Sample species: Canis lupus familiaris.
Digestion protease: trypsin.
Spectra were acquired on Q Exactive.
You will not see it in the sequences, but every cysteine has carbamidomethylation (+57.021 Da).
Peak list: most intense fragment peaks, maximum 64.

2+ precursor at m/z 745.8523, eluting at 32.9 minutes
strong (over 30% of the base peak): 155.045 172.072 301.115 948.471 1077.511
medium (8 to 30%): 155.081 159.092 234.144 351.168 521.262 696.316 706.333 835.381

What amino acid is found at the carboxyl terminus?
Lysine (K)

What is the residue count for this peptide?
Peptide length = 14 residues.

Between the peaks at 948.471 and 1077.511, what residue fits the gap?
Peak-to-peak difference 129.040; matches glutamate (E), residue mass 129.043.

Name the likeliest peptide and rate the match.
GNEIELENATGESK (99%)

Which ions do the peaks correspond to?
301.115: b3 | 1077.511: y10 | 948.471: y9 | 155.045: b2-NH3 | 172.072: b2 | 835.381: y8 | 706.333: y7 | 521.262: y5 | 234.144: y2